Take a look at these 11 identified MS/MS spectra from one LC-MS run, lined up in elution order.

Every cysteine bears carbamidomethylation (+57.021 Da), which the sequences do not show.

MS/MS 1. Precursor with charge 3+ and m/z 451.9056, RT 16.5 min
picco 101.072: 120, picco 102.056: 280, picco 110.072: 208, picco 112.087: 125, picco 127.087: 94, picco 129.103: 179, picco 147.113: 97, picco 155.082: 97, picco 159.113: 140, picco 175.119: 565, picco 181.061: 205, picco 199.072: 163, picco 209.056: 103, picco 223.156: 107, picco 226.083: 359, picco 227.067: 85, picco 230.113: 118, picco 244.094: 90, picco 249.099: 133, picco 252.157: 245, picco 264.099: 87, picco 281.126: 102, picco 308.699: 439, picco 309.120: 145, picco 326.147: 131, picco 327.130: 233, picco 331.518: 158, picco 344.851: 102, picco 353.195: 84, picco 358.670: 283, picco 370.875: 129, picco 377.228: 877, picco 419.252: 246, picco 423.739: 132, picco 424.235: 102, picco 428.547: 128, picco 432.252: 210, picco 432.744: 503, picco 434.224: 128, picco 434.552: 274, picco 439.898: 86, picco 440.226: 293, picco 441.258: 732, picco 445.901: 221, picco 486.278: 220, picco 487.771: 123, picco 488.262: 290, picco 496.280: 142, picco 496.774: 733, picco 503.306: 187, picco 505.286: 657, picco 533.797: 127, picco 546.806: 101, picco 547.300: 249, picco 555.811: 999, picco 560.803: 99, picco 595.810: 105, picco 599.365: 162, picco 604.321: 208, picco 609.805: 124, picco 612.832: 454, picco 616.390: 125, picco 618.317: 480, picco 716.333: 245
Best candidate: ENTQQHITARR
P(correct): 99%
Could also be: -
Modifications: none
Calculated mass: 1352.6909 Da
Mass error: +3.0 ppm
Source protein: Cathepsin G (CTSG, P08311)
Interpreted peaks: y(9)++ (555.811), y(6)++ (377.228), y(8)-NH3++ (496.774), y(7)++ (441.258), y(8)++ (505.286), y(1) (175.119), y(7)-NH3++ (432.744), y(10)++ (612.832), y(5)++ (308.699), b(2)-H2O (226.083), a(1) (102.056), y(9)-NH3++ (547.300), y(4)++ (252.157), b(3)-H2O (327.130), prec-H2O+++ (445.901), y(4)-NH3 (486.278), y(7)-H2O++ (432.252), imm(H) (110.072), y(10)-NH3++ (604.321), y(4) (503.306), y(5)-NH3 (599.365), y(8)-H2O++ (496.280), y(9)+++ (370.875), y(5) (616.390), imm(R-NH3) (112.087), imm(Q) (101.072), internal-TQ (230.113), y(9)-H2O++ (546.806), b(2) (244.094), b(2)-NH3 (227.067)

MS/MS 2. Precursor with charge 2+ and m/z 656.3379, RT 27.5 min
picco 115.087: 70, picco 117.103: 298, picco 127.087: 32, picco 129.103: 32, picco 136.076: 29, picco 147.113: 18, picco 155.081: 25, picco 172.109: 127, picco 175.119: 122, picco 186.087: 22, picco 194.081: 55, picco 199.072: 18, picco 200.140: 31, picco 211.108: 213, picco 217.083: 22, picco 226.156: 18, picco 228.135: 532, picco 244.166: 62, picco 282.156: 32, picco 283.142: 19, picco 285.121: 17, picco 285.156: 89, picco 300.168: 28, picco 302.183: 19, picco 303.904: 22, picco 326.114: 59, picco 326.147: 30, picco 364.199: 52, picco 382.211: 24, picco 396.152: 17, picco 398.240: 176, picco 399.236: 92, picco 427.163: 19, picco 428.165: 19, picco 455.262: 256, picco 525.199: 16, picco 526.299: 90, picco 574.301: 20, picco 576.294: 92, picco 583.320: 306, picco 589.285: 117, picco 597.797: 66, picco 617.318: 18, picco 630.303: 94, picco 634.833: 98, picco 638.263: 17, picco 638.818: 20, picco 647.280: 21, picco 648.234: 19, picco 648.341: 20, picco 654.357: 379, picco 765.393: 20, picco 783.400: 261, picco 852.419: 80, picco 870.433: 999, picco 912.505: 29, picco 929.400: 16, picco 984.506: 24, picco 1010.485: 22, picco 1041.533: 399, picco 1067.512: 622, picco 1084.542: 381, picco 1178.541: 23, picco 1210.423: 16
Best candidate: VQGR(cit)SEAGAGPGPK
P(correct): 99%
Could also be: -
Modifications: citrullination on R4
Calculated mass: 1310.6579 Da
Mass error: +2.6 ppm
Source protein: Immortalization up-regulated protein (IMUP, Q9GZP8)
Interpreted peaks: y(10) (870.433), y(12)-NH3 (1067.512), b(2) (228.135), y(12) (1084.542), y(8) (654.357), y(7) (583.320), y(9) (783.400), y(5) (455.262), b(2)-NH3 (211.108), y(4) (398.240), y(6) (526.299), b(3) (285.156), y(10)-H2O (852.419), y(13)-H2O++ (597.797), y(2) (244.166), y(1)-H2O (129.103), internal-GP-CO (127.087), a(2) (200.140), internal-GP (155.081), internal-QG (186.087), y(11)-NH3 (1010.485), internal-SE (217.083), y(9)-H2O (765.393), internal-GAGP (283.142), y(1) (147.113), y(2)-H2O (226.156), internal-SE-H2O (199.072)

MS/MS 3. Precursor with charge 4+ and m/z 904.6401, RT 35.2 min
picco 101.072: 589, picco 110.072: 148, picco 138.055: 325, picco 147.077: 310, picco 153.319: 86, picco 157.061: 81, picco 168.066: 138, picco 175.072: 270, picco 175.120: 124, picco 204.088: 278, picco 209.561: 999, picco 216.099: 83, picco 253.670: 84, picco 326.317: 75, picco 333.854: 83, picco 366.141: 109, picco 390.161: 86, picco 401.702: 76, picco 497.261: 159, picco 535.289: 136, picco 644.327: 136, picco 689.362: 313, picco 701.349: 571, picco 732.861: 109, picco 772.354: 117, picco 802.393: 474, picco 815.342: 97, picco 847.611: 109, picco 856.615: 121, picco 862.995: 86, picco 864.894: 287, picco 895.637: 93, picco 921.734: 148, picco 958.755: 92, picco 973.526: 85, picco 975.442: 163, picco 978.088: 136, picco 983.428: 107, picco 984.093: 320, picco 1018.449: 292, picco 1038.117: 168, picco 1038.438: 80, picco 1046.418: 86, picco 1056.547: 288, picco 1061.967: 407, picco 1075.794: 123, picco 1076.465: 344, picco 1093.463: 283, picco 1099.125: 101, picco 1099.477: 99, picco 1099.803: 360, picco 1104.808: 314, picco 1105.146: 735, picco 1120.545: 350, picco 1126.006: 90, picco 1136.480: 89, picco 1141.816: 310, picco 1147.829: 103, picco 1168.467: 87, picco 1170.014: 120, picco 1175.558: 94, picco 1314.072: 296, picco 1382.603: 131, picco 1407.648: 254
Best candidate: SSQSNYGQHGSGSSQSSGYGQHGSSSGQTTGFGQHR with an M+1 precursor
P(correct): 85%
Could also be: another sequence or form - 15%
Modifications: none
Calculated mass: 3613.5187 Da
Source protein: Filaggrin-2 (FLG2, Q5D862)
Interpreted peaks: y(33)+++ M+1 (1105.146), imm(Q) (101.072), y(6) (701.349), y(7) (802.393), y(21)++ (1061.967), y(33)+++ (1104.808), a(2) (147.077), y(20)++ (1018.449), y(17)++ (864.894), b(2) (175.072), y(4) (497.261), imm(H) (110.072), y(28)+++ (921.734), y(5) (644.327), y(1) (175.120), y(32)+++ (1075.794), y(15)++ (772.354), y(30)+++ (983.428), y(11) (1175.558), y(22)++ (1126.006), b(24)-NH3++ (1168.467), b(10) (1046.418), b(4) (390.161), b(2)-H2O (157.061), y(7)++ (401.702)

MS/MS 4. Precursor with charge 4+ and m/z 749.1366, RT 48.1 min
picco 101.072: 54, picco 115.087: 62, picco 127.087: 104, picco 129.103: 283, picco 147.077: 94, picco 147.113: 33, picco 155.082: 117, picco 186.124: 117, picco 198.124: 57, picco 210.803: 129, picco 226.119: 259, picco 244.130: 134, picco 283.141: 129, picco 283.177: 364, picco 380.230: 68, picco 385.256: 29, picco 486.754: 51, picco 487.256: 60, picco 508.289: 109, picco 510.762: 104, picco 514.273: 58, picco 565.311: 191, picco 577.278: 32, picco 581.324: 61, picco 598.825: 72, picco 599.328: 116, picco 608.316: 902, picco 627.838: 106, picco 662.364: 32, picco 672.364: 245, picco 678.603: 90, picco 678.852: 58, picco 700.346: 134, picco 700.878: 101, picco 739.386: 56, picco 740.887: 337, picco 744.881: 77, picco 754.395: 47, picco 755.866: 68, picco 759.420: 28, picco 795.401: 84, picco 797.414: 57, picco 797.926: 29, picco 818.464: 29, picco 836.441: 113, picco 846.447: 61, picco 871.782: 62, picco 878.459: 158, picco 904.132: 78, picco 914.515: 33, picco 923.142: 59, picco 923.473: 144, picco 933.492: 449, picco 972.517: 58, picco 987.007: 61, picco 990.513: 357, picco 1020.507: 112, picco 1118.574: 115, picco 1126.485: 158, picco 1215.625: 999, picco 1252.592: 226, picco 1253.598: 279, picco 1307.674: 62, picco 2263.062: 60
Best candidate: PQGPPQQGGNRPQGPPPPGKPQGPPPQGDK with an M+1 precursor
P(correct): 90%
Could also be: -
Modifications: none
Calculated mass: 2991.5063 Da
Source protein: Basic salivary proline-rich protein 1 (PRB1, P04280)
Interpreted peaks: y(1)-H2O (129.103), b(2) (226.119), y(28)+++ M+1 (923.473), b(14)++ (700.346), y(2)-H2O (244.130), b(3) (283.141), y(10) (1020.507), y(10)++ (510.762), y(8) (795.401), y(27)+++ (904.132), y(26)+++ (871.782), b(20)++ (987.007), y(28)+++ (923.142), a(2) (198.124), imm(Q) (101.072), y(1) (147.113)

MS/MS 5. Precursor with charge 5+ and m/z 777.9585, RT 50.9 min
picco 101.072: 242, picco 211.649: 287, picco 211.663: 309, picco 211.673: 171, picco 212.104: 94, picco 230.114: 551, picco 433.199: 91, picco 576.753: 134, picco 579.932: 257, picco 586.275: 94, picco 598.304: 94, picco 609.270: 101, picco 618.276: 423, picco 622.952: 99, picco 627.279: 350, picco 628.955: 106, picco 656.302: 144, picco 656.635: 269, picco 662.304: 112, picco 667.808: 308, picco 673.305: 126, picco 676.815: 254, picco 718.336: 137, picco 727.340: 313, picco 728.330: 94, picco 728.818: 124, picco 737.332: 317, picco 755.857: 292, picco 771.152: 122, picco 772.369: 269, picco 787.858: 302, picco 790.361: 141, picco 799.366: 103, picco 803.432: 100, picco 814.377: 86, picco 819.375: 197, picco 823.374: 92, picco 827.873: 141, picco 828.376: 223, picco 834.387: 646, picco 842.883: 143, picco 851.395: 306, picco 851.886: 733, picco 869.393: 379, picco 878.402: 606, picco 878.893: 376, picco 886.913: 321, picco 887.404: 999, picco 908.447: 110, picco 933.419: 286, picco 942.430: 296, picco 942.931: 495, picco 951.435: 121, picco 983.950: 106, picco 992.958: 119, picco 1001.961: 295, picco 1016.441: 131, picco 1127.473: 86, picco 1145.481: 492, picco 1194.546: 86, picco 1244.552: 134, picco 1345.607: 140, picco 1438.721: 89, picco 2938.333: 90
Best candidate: EQDRAHQTGETVTGSGTQTQAGATQTVEQ(deam)DSSHQTGR
P(correct): 99%
Could also be: -
Modifications: deamidation on Q29
Calculated mass: 3884.7393 Da
Mass error: +4.3 ppm
Source protein: Cornulin (CRNN, Q9UBG3)
Interpreted peaks: y(8) (887.404), y(16)++ (851.886), b(17)++ (878.402), a(2) (230.114), y(18)-NH3++ (942.931), y(10) (1145.481), b(11)-H2O++ (618.276), y(8)-H2O (869.393), y(17)-NH3++ (878.893), b(11)++ (627.279), b(6) (737.332), b(13)++ (727.340), b(12)-H2O++ (667.808), y(14)++ (787.858), b(18)++ (942.430), y(19)++ (1001.961), b(14)++ (755.857), b(18)-H2O++ (933.419), y(7) (772.369), b(12)++ (676.815), imm(Q) (101.072), b(16)++ M+1 (828.376), y(16)-H2O++ (842.883), b(15)-H2O++ (790.361), b(16)++ (827.873), y(12) (1345.607), b(13)-H2O++ (718.336), b(10)++ (576.753), y(11) (1244.552), y(9) (1016.441), y(12)++ (673.305), y(13)-NH3++ (728.818), y(18)++ (951.435), b(19)++ (992.958), b(19)+++ (662.304), b(19)-H2O++ (983.950), b(15)++ (799.366), y(13)-H2O++ (728.330), y(5) (598.304), y(15)++ (823.374), b(7)++ (433.199), y(10)-H2O (1127.473), y(15)-H2O++ (814.377)

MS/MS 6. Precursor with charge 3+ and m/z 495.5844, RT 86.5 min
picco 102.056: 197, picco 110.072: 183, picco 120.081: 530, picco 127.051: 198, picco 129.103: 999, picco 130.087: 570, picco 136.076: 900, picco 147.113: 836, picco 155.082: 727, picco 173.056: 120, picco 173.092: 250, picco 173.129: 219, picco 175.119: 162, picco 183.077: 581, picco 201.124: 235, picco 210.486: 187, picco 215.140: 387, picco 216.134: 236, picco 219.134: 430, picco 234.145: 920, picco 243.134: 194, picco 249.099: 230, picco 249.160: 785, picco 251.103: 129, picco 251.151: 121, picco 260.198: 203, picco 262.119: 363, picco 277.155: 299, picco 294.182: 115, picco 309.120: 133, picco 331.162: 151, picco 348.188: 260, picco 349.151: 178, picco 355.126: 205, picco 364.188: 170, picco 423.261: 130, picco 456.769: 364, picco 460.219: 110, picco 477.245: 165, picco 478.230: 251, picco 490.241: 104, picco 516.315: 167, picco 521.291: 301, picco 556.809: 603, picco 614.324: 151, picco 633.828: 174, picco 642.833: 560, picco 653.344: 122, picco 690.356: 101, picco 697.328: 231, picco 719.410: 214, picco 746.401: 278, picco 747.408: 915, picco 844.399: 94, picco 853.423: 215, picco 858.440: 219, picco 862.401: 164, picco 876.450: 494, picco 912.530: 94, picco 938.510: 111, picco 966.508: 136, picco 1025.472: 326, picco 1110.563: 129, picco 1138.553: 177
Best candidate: EAGDAESRVFYLK
P(correct): 99%
Could also be: -
Modifications: none
Calculated mass: 1483.7307 Da
Mass error: +0.4 ppm
Source protein: 14-3-3 protein sigma (SFN, P31947)
Interpreted peaks: y(1)-H2O (129.103), imm(Y) (136.076), y(1) (147.113), y(9)++ (556.809), b(2)-H2O (183.077), y(1)-NH3 (130.087), y(11)++ (642.833), imm(F) (120.081), y(7)++ (456.769), y(8)++ (521.291), y(4)-NH3++ (277.155), a(2) (173.092), b(4)-H2O (355.126), y(2) (260.198), a(1) (102.056), y(11)-H2O++ (633.828), y(10)++ (614.324), y(3) (423.261), y(7) (912.530)

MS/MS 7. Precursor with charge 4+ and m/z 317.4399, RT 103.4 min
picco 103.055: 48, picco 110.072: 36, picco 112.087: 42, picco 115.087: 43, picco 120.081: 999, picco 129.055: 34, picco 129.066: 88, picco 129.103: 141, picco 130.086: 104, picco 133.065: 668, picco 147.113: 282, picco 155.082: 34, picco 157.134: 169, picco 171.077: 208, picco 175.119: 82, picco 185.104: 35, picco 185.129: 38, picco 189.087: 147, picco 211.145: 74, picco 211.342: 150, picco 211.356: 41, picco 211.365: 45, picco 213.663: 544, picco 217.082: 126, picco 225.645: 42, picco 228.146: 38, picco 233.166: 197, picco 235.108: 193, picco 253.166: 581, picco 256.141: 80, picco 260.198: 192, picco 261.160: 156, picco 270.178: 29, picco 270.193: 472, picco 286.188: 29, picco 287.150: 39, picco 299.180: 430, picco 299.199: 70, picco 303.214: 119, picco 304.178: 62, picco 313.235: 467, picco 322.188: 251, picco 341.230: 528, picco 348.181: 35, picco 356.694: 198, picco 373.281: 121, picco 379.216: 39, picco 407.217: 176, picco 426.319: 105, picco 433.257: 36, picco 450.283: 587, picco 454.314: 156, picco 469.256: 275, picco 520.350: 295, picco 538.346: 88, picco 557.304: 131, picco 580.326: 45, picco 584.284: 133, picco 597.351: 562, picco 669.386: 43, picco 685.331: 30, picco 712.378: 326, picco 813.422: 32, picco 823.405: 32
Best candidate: LRALTDFFRK
P(correct): 99%
Could also be: -
Modifications: none
Calculated mass: 1265.7244 Da
Mass error: +4.8 ppm
Source protein: Grancalcin (GCA, P28676)
Interpreted peaks: imm(F) (120.081), y(3) (450.283), b(2)-NH3 (253.166), y(4) (597.351), b(3) (341.230), b(2) (270.193), a(3) (313.235), y(4)++ (299.180), y(5) (712.378), y(1) (147.113), y(5)++ (356.694), y(6)++ (407.217), internal-AL-CO (157.134), b(4) (454.314), internal-TD-CO (189.087), y(1)-H2O (129.103), internal-TD (217.082), y(2) (303.214), a(4) (426.319), y(1)-NH3 (130.086), internal-FR (304.178), y(4)-NH3 (580.326), imm(R-NH3) (112.087), y(3)++ (225.645), internal-AL (185.129), internal-RA (228.146), y(3)-NH3 (433.257), y(5)-NH3++ (348.181), y(6) (813.422), y(2)-NH3 (286.188)

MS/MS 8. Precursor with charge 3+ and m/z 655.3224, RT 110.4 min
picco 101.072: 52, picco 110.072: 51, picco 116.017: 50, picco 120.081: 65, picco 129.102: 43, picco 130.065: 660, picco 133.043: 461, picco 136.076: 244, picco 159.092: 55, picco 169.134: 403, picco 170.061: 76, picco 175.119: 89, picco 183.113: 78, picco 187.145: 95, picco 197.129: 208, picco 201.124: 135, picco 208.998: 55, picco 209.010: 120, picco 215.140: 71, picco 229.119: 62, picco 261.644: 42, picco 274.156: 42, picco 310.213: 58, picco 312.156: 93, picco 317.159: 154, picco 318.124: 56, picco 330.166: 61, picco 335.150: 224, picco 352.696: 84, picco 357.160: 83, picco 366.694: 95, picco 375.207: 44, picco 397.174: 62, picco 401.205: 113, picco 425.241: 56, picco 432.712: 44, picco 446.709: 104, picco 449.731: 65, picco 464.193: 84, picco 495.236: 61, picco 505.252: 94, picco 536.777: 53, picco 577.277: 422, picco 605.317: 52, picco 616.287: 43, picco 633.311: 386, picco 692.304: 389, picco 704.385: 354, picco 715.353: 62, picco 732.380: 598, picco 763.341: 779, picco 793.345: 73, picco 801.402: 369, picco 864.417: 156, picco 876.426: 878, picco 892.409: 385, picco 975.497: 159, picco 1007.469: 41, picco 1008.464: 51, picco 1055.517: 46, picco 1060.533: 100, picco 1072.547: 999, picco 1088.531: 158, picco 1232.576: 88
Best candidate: QRGYQVCPVLADIECR
P(correct): 99%
Could also be: -
Modifications: only the fixed ones
Calculated mass: 1962.9404 Da
Mass error: +2.5 ppm
Source protein: Mucin-5B (MUC5B, Q9HC84)
Interpreted peaks: y(9) (1072.547), y(7) (876.426), y(6) (763.341), b(6) (732.380), imm(C(cam)) (133.043), y(4) (577.277), internal-PV-CO (169.134), y(5) (692.304), b(5) (633.311), b(7) (892.409), a(6) (704.385), imm(Y) (136.076), y(2) (335.150), internal-PV (197.129), y(8) (975.497), b(9) (1088.531), a(7) (864.417), b(5)++ (317.159), internal-DI-CO (201.124), b(7)++ (446.709), a(9) (1060.533), b(6)++ (366.694), b(4) (505.252), y(1) (175.119), y(10) (1232.576), y(3) (464.193), internal-VCP (357.160), b(6)-NH3 (715.353), internal-DI (229.119), b(8)++ (495.236), internal-PVL (310.213), y(2)-NH3 (318.124), y(9)++ (536.777), a(1) (101.072), a(5) (605.317), y(9)-NH3 (1055.517), b(5)-NH3 (616.287)

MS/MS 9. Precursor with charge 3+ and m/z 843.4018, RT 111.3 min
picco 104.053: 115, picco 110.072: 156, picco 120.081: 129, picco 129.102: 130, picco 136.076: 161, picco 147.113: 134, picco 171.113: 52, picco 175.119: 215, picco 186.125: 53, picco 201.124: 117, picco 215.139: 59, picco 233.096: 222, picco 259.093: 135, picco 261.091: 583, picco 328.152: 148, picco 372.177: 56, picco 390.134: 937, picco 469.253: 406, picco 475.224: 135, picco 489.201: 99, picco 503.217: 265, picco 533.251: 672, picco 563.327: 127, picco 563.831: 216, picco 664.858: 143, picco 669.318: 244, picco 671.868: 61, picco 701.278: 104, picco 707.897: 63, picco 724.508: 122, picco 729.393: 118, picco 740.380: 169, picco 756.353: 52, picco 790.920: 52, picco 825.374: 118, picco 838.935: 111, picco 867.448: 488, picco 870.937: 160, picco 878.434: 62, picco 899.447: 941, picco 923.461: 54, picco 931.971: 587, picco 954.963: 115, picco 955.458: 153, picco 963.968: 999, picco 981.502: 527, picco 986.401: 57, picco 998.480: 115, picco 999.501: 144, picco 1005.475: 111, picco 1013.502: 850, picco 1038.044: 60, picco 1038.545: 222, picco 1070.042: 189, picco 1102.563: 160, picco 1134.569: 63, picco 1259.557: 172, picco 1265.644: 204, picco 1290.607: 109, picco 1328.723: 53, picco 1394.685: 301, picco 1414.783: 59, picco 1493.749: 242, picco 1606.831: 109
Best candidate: MEEIVEGCTGALHILARDPM(ox)NR
P(correct): 90%
Could also be: -
Modifications: oxidation on M20
Calculated mass: 2527.1981 Da
Mass error: -5.8 ppm
Source protein: Junction plakoglobin (JUP, P14923)
Interpreted peaks: y(17)++ (963.968), y(16)++ (899.447), b(3) (390.134), y(18)++ (1013.502), y(4) (533.251), b(17)-H2O++ (931.971), b(2) (261.091), y(18)-CH4SO++ (981.502), y(16)-CH4SO++ (867.448), y(4)-CH4SO (469.253), b(4) (503.217), a(2) (233.096), y(1) (175.119), y(19)++ (1070.042), y(6)-CH4SO (740.380), y(20)-CH4SO++ (1102.563), y(15)++ (870.937), imm(H) (110.072), y(17)-NH3++ (955.458), internal-EE (259.093), a(4) (475.224), imm(M) (104.053), b(18)++ (998.480), y(17)-H2O++ (954.963), y(15)-CH4SO++ (838.935), y(20)++ (1134.569), y(19)-CH4SO++ (1038.044), internal-EEI (372.177), y(14)++ (790.920)

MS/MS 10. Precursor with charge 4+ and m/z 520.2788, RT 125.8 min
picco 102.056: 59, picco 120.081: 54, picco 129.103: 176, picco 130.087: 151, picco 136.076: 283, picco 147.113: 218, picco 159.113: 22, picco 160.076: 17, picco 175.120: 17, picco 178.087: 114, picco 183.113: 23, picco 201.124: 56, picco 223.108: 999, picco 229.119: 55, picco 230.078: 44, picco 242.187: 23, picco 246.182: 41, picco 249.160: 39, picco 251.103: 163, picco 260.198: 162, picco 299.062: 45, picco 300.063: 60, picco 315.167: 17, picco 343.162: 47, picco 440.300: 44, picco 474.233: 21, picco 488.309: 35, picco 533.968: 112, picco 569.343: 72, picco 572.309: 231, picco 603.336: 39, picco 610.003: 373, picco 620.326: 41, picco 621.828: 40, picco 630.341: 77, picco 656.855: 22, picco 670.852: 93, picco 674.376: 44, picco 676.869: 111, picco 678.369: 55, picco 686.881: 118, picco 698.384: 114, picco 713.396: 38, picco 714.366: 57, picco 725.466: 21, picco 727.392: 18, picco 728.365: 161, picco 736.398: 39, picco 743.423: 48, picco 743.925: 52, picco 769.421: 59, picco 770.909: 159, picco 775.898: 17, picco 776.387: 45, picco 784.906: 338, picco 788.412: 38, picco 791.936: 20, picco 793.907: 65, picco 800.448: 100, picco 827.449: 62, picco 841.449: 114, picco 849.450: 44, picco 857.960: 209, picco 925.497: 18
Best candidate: SYLDNILGERGRLDSELK
P(correct): 90%
Could also be: -
Modifications: none
Calculated mass: 2077.0804 Da
Mass error: +2.7 ppm
Source protein: Keratin, type II cytoskeletal 3 (KRT3, P12035)
Interpreted peaks: a(2) (223.108), y(16)+++ (610.003), imm(Y) (136.076), y(15)+++ (572.309), y(1) (147.113), y(15)++ (857.960), y(1)-H2O (129.103), b(2) (251.103), y(2) (260.198), y(1)-NH3 (130.087), y(12)++ (686.881), y(14)+++ (533.968), y(14)++ (800.448), y(11)++ (630.341), imm(E) (102.056), internal-LD-CO (201.124), y(12)-NH3++ (678.369), internal-LD (229.119), y(13)++ M+1 (743.925), y(13)++ (743.423), internal-LDN (343.162), y(15)-NH3++ (849.450), internal-DN (230.078), y(11)-NH3++ (621.828), y(2)-H2O (242.187), y(14)-NH3++ (791.936)

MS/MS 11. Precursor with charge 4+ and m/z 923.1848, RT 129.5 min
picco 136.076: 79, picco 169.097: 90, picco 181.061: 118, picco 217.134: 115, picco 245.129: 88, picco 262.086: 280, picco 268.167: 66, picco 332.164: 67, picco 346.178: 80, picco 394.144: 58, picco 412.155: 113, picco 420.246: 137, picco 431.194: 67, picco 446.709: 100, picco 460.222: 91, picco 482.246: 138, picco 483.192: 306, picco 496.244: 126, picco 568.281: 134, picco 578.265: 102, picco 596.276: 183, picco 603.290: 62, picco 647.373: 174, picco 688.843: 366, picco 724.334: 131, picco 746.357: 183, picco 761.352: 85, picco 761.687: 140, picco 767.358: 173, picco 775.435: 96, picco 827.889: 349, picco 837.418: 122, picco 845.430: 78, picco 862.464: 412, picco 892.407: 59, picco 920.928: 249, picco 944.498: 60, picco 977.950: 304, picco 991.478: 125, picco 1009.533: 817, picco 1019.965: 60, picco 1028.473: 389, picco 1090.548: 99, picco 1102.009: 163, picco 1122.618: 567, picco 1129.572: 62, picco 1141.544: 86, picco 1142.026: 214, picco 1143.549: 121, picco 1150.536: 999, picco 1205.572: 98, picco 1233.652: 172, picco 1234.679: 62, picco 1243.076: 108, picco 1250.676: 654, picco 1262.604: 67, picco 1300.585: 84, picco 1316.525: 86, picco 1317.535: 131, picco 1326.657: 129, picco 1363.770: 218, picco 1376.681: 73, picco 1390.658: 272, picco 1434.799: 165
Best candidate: NM(ox)VNFRNVVDGQPFTNWYDNGSNQVAFGRGNR
P(correct): 99%
Could also be: -
Modifications: oxidation on M2
Calculated mass: 3688.6978 Da
Mass error: +3.3 ppm
Interpreted peaks: y(20)++ (1150.536), y(18)++ (1028.473), y(13)++ (688.843), y(15)++ (827.889), y(17)++ (977.950), b(2) (262.086), b(12) (1390.658), y(16)++ (920.928), y(20)-NH3++ (1142.026), y(14)++ (746.357), y(20)+++ (767.358), y(19)++ (1102.009), b(12)-CH4SO (1326.657), b(8)++ (496.244), b(8) (991.478), y(30)+++ (1143.549), internal-PF-CO (217.134), b(7)++ (446.709), b(9) (1090.548), b(10) (1205.572), internal-PFTN (460.222), internal-PF (245.129), y(23)++ (1300.585), internal-PFT (346.178), imm(Y) (136.076), y(13) (1376.681), b(11) (1262.604), b(10)++ (603.290), y(18)-NH3++ (1019.965), b(7) (892.407)

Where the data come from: Sampled organism(s): Homo sapiens. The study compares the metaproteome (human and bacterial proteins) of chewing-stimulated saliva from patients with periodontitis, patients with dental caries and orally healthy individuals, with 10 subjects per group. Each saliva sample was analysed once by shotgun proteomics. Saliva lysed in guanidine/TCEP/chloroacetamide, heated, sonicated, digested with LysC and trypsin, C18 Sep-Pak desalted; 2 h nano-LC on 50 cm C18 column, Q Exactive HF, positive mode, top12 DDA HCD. Conditions of this sample: material: stimulated saliva; extract: LysC and trypsin digest; method: nano-LC C18 reversed phase, Q Exactive HF, top12 DDA HCD. Protease for the digest: trypsin. Fragmentation: HCD.